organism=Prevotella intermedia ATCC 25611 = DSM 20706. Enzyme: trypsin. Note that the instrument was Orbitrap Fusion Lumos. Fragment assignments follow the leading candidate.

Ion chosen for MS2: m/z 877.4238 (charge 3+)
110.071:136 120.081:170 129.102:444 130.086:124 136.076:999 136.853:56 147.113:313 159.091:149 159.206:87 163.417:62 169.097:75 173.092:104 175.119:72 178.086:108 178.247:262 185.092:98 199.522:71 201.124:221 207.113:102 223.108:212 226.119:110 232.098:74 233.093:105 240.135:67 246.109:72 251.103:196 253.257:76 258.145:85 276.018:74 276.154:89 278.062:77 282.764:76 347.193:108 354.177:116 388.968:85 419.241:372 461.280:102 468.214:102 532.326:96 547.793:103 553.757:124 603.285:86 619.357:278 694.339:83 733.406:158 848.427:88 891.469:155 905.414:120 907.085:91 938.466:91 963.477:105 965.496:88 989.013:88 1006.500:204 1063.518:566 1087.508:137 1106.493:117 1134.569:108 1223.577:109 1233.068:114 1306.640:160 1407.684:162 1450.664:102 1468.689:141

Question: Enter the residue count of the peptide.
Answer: It contains 25 residues.

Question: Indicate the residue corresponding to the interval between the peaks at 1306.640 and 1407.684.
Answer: The gap amounts to 101.044; the matching residue is threonine (T) at residue mass 101.048.

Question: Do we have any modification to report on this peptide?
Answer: Yes. To report: deamidation on N17.

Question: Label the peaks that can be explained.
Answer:
ion	m/z
y1	175.12
y3	419.24
y4	532.33
y5	619.36
y6	733.41
y8	891.47
y9	1006.50
y10	1063.52
y13	1306.64
y14	1407.68
b2	173.09
b11	1223.58
b14	1468.69
b10-H2O	1106.49
b10-H2O²⁺	553.76
b11-H2O²⁺	603.29
b14-H2O	1450.66
internal VTG-H2O	240.14
internal TGS	246.11
internal VTG	258.15
imm. H	110.07
imm. F	120.08
imm. W	159.09

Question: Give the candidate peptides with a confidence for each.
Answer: TAWAQDHNVTVTGSVGN[Deamidated]GTNSLPFR
Assignment confidence: confident, 99%